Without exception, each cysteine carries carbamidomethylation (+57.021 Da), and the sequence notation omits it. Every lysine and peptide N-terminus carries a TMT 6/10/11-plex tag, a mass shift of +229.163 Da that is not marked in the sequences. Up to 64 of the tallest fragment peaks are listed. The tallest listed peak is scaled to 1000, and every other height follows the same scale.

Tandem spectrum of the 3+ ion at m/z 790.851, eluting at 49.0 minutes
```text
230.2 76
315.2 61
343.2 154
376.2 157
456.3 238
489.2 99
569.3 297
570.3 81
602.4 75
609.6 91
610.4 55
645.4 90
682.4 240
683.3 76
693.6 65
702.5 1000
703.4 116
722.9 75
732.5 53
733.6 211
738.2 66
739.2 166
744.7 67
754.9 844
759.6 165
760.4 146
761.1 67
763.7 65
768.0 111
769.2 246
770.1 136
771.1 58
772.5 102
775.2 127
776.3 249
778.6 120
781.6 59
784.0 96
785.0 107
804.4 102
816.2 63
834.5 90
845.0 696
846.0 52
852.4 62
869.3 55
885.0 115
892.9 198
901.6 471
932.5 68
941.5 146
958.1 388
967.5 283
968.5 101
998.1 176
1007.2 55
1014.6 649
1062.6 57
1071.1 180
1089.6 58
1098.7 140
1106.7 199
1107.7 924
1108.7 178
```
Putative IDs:
* ILLLGLDNAGKTTLLK, secure
PTMs: only the fixed ones
Calculated mass: 2369.5230 Da
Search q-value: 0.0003
Peak labels:
* 376.2 = y(1)
* 489.2 = y(2)
* 602.4 = y(3)
* 703.4 = y(4)
* 804.4 = y(5)
* 645.4 = y(8)++
* 702.5 = y(9)++
* 845.0 = y(12)++
* 901.6 = y(13)++
* 958.1 = y(14)++
* 1014.6 = y(15)++
* 343.2 = b(1)
* 456.3 = b(2)
* 569.3 = b(3)
* 682.4 = b(4)
* 852.4 = b(6)
* 967.5 = b(7)
* 784.0 = b(11)++
* 885.0 = b(13)++
* 941.5 = b(14)++
* 998.1 = b(15)++
* 932.5 = b(14)-H2O++
* 315.2 = a(1)
* 834.5 = b(12)++ or b(6)-H2O
* 785.0 = precursor-H2O+++
* 570.3 = b(3) iso1
* 683.3 = b(4) iso1
* 968.5 = b(7) iso1

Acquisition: The sample was sourced from Homo sapiens. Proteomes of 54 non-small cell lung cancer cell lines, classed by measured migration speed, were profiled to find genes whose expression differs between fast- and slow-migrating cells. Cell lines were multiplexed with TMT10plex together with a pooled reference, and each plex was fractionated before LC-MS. Recorded for this sample: material: cultured cells (cell lysate); medium: RPMI with 10% FBS. Proteolysis: trypsin. Instrument: Orbitrap Fusion Lumos (fragmentation by CID). Expect fragment mass errors of up to 0.5 m/z.